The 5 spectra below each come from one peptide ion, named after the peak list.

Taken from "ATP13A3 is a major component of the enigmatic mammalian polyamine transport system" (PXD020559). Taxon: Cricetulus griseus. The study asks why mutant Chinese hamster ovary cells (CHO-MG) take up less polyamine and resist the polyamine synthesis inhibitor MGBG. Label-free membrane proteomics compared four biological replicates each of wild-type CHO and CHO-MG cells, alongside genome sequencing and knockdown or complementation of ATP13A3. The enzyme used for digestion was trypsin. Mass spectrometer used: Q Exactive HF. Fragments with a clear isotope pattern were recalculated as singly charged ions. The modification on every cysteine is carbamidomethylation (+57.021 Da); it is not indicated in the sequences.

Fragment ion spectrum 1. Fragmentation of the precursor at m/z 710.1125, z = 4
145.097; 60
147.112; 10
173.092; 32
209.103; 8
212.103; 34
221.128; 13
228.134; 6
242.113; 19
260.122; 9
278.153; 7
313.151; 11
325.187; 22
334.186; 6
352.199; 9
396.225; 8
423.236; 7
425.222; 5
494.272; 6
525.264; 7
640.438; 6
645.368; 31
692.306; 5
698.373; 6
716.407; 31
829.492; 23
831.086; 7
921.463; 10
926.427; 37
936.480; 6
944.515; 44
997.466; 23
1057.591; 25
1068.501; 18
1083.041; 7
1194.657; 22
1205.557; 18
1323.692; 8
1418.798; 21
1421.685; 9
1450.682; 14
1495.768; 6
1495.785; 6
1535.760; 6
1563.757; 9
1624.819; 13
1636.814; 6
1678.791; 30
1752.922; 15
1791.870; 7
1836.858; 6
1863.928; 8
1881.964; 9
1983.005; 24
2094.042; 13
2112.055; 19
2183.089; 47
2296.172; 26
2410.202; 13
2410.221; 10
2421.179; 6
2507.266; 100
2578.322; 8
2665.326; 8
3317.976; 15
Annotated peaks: 147.112 is y1 +K | 645.368 is y6 | 716.407 is y7 +A | 829.492 is y8 +L | 944.515 is y9 +D | 1057.591 is y10 +L | 1194.657 is y11 +H | 1323.692 is y12 +E | 1495.785 is y14 +TA | 1624.819 is y15 +E | 1752.922 is y16 +K | 1881.964 is y17 +E | 1983.005 is y18 +T | 2112.055 is y19 +E | 2183.089 is y20 +A | 2296.172 is y21 +L | 2410.221 is y22 +N | 2507.266 is y23 +P | 2578.322 is y24 +A | 2665.326 is y25 +S | 173.092 is b2 +TA | 260.122 is b3 +S | 2094.042 is y19-H2O | 1083.041 is y20-H2O(2+) | 242.113 is b3-H2O | 313.151 is b4-H2O | 145.097 is a2 | 212.103 is internal-PN | 228.134 is internal-NL | 325.187 is internal-PNL | 396.225 is internal-APNL | 525.264 is internal-PNLAE
Peptide: TASAPNLAETEKETAEHLDLAGTSRPK
Confidence: 99%
Modified residues: none; Calculated monoisotopic mass: 2836.4203 Da; Precursor error: +0.2 ppm; Explained intensity: 67%; Backbone bonds with an ion: 20 of 26; Organism: Cricetulus griseus

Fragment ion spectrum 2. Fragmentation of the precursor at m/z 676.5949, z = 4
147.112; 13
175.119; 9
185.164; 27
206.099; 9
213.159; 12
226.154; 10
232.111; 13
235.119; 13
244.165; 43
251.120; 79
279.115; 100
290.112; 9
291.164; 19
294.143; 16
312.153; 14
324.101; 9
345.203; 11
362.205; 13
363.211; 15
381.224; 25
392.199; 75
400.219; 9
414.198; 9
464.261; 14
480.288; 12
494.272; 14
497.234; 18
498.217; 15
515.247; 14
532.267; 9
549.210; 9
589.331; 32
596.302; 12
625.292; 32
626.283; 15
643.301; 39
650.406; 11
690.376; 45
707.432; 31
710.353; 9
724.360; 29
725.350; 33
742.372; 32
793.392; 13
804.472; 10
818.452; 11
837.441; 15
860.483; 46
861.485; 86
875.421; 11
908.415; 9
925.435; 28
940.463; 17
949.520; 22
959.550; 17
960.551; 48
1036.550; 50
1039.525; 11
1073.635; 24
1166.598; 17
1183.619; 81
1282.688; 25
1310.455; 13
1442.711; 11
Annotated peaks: 147.112 is y1 +K | 244.165 is y2 +P | 381.224 is y3 +H | 480.288 is y4 +V | 650.406 is y6 +GL | 949.520 is y9 +NQG | 1036.550 is y10 +S | 1183.619 is y11 +F | 1282.688 is y12 +V | 1442.711 is y13 +C | 875.421 is y16(2+) +GSY | 400.219 is b4 | 515.247 is b5 +D | 643.301 is b6 +Q | 742.372 is b7 +V | 226.154 is y2-H2O | 363.211 is y3-H2O | 818.452 is y8-NH3 | 1166.598 is y11-NH3 | 312.153 is b3-NH3 | 497.234 is b5-H2O | 498.217 is b5-NH3 | 625.292 is b6-H2O | 626.283 is b6-NH3 | 724.360 is b7-H2O | 725.350 is b7-NH3 | 837.441 is b8-H2O | 185.164 is internal-VL-CO | 213.159 is internal-VL | 235.119 is internal-HP | 324.101 is internal-YC | 414.198 is internal-VADQ
Peptide: QTVADQVLVGSYCVFSNQGGLVHPK
Confidence: 99%
Modified residues: only the fixed ones; Calculated monoisotopic mass: 2702.3486 Da; Precursor error: +0.7 ppm; Explained intensity: 45%; Backbone bonds with an ion: 15 of 24; Organism: Cricetulus griseus

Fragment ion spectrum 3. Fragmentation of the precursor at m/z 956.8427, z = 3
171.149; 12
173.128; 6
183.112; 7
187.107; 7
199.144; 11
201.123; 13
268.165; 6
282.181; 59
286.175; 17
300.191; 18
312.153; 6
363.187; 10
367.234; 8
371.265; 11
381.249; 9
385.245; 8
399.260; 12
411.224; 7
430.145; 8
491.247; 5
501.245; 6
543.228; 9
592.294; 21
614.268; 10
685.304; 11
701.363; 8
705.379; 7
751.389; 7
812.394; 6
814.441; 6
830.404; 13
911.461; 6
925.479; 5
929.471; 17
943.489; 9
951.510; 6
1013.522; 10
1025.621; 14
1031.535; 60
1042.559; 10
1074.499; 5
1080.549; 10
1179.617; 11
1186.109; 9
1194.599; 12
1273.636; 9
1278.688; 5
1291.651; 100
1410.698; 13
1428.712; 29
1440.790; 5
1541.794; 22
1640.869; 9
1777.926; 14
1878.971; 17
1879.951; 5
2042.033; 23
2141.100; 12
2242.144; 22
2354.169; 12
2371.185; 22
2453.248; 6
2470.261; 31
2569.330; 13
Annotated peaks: 363.187 is y3 +SEK | 491.247 is y4 +Q | 592.294 is y5 +T | 705.379 is y6 +I | 1031.535 is y9 +PTQ | 1194.599 is y10 +Y | 1291.651 is y11 +P | 1428.712 is y12 +H | 1541.794 is y13 +L | 1640.869 is y14 +V | 1777.926 is y15 +H | 1878.971 is y16 +T | 2042.033 is y17 +Y | 2141.100 is y18 +V | 2242.144 is y19 +T | 2371.185 is y20 +E | 1186.109 is y20(2+) | 2470.261 is y21 +V | 2569.330 is y22 +V | 201.123 is b2 +IS | 300.191 is b3 +V | 399.260 is b4 +V | 1013.522 is y9-H2O | 1273.636 is y11-H2O | 1410.698 is y12-H2O | 2354.169 is y20-NH3 | 2453.248 is y21-NH3 | 183.112 is b2-H2O | 282.181 is b3-H2O | 381.249 is b4-H2O | 173.128 is a2 | 371.265 is a4 | 171.149 is internal-VV-CO | 187.107 is internal-SV | 199.144 is internal-VV | 268.165 is internal-SVV-H2O | 286.175 is internal-SVV | 385.245 is internal-SVVV | 501.245 is internal-VYTH
Peptide: ISVVVETVYTHVLHPYPTQITQSEK
Confidence: 99%
Modified residues: none; Calculated monoisotopic mass: 2867.5069 Da; Precursor error: -0.2 ppm; Explained intensity: 77%; Backbone bonds with an ion: 19 of 24; Organism: Cricetulus griseus

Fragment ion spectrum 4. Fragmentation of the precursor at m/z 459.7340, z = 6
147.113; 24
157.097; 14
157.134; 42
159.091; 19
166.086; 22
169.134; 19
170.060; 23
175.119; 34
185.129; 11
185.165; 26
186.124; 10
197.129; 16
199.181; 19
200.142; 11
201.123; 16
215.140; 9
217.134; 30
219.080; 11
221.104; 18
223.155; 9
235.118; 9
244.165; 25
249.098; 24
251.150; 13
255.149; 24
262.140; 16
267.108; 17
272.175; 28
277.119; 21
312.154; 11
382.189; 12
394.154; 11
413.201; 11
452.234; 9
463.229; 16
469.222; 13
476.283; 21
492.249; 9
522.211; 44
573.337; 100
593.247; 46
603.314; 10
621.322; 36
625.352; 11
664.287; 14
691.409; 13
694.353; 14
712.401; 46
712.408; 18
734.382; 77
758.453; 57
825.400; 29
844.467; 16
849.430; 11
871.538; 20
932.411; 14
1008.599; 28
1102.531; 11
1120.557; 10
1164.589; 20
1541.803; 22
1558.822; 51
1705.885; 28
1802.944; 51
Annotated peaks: 175.119 is y1 +R | 476.283 is y4 +STI | 573.337 is y5 +P | 758.453 is y7 +GK | 871.538 is y8 +I | 1008.599 is y9 +H | 1558.822 is y15 | 1705.885 is y16 +F | 1802.944 is y17 +P | 157.097 is b2 +GV | 186.124 is y3-H2O(2+) | 1541.803 is y15-NH3 | 200.142 is a3 | 382.189 is internal-HPF | 463.229 is internal-PVEH
Peptide: GVAM(+15.99)NPVEHPFGGGNHQHIGKPSTIR
Confidence: 90%
Modified residues: oxidation on M4; Calculated monoisotopic mass: 2752.3616 Da; Precursor error: -0.5 ppm; Explained intensity: 32%; Backbone bonds with an ion: 10 of 25

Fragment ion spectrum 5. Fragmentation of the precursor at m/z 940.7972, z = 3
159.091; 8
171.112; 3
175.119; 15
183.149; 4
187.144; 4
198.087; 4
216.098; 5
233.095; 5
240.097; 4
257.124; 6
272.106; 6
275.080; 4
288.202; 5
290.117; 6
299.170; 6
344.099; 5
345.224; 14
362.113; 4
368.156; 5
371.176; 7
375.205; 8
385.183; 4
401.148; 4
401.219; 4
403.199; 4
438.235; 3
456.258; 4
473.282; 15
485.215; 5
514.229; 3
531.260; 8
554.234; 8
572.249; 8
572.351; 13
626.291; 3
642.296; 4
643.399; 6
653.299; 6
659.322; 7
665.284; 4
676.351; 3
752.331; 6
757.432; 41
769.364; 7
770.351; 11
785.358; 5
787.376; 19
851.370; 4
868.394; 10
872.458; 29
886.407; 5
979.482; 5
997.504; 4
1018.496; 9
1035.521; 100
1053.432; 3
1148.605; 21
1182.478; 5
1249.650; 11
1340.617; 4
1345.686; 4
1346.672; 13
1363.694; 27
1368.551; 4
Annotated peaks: 175.119 is y1 +R | 288.202 is y2 +L | 345.224 is y3 +G | 473.282 is y4 +Q | 572.351 is y5 +V | 757.432 is y7 +NA | 872.458 is y8 +D | 1035.521 is y9 +Y | 1148.605 is y10 +I | 1249.650 is y11 +T | 1363.694 is y12 +N | 233.095 is b2 +MT | 290.117 is b3 +G | 403.199 is b4 +L | 531.260 is b5 +Q | 659.322 is b6 +Q | 787.376 is b7 +Q | 997.504 is b9 +PL | 456.258 is y4-NH3 | 1018.496 is y9-NH3 | 1345.686 is y12-H2O | 1346.672 is y12-NH3 | 272.106 is b3-H2O | 514.229 is b5-NH3 | 642.296 is b6-NH3 | 769.364 is b7-H2O | 770.351 is b7-NH3 | 1340.617 is b12-H2O | 375.205 is a4 | 171.112 is internal-GL | 198.087 is internal-NT-H2O | 216.098 is internal-NT | 257.124 is internal-QQ | 275.080 is internal-CN | 299.170 is internal-GLQ | 344.099 is internal-CNS-H2O | 362.113 is internal-CNS | 371.176 is internal-PLC | 385.183 is internal-QQQ | 485.215 is internal-PLCN | 572.249 is internal-PLCNS
Peptide: MTGLQQQPLCNSVNTIYDNAVQGLR
Confidence: 99%
Modified residues: only the fixed ones; Calculated monoisotopic mass: 2819.3694 Da; Precursor error: +0.1 ppm; Explained intensity: 81%; Backbone bonds with an ion: 18 of 24